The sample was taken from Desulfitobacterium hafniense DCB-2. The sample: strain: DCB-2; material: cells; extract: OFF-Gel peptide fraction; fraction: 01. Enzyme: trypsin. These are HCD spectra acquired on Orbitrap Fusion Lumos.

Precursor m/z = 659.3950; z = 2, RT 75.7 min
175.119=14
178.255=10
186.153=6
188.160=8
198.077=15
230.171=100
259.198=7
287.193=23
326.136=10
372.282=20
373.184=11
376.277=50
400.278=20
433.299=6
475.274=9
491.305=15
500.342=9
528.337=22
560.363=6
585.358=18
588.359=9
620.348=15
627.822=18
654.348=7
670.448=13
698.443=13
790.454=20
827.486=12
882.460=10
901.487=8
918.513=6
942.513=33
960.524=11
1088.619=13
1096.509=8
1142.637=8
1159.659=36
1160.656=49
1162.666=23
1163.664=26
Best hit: (+229.16)-GLQGLEDK(+229.16), probability 99%
Monoisotopic mass: 1316.7706 Da
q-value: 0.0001
Fragment annotation: cleaved tag (230.171) | a1 (259.198) | b1 (287.193) | a2 (372.282) | y1 (376.277) | b2 (400.278) | y2 (491.305) | a3 (500.342) | b3 (528.337) | b4 (585.358) | y3 (620.348) | a5 (670.448) | b5 (698.443) | y5 (790.454) | b6 (827.486) | y6-NH3 (901.487) | y6 (918.513) | b7 (942.513)